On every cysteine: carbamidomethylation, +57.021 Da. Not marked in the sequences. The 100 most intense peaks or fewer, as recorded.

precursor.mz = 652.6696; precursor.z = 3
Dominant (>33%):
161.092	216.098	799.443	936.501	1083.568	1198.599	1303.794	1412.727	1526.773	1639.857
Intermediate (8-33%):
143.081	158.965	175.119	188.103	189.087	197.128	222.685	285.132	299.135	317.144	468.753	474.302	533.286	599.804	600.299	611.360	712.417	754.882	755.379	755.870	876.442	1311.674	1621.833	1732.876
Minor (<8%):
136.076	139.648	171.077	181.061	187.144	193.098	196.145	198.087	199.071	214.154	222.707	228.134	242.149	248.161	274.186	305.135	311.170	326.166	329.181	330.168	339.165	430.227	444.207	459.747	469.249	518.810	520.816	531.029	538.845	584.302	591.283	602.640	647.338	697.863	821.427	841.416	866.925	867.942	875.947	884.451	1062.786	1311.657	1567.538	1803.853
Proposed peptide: TSQLNTIDFHSTHTVVR
Match probability: 0.99
Elemental formula: C84H134N26O28
Bond coverage: 14 of 16
Source protein: Pyruvate decarboxylase (BJF96_g10023, A0A2J8D0J1)
Protein positions: 309-325
Organism: Verticillium dahliae
Precursor neutral mass: 1954.987 Da
Order not shown by the fragments: T1-S2, T14-V15
Peak identities:
a2	161.092
b2-H2O	171.077
y1	175.119
int SQ-CO	188.103
b2	189.087
int SQ-H2O	198.087
int QL-CO	214.154
int SQ	216.098
int LN	228.134
int QL	242.149
y2	274.186
int FH	285.132
b3-H2O	299.135
int SQL-H2O	311.170
b3	317.144
int SQL	329.181
int TID	330.168
b4	430.227
int NTID	444.207
y8-H2O++	459.747
y8++	468.753
y4	474.302
y9-H2O++	533.286
y10-NH3++	591.283
y10++	599.804
y5	611.360
y11-H2O++	647.338
y12-H2O++	697.863
y6	712.417
y13-H2O++	754.882
y13-NH3++	755.379
y7	799.443
y15-NH3++	875.947
y15-NH3++ M+1	876.442
y15++	884.451
y8	936.501
y9	1083.568
y10	1198.599
y11	1311.674
y12	1412.727
y13	1526.773
y14-H2O	1621.833
y14	1639.857

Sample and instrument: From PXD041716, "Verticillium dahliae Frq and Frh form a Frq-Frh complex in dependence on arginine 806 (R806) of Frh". Sample origin: Verticillium dahliae JR2. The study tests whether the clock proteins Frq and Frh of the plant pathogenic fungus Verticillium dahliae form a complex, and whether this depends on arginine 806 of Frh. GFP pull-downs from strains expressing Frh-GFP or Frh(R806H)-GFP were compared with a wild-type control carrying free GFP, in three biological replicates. Sample details: strain: JR2; material: mycelium; medium: simulated xylem medium; time: 2 days; extract: GFP pull-down eluate. Cleavage enzyme: trypsin. The instrument in this experiment was Q Exactive HF. These are deconvoluted peaks, so an ion of higher charge, the precursor included, can appear at its 1+ m/z.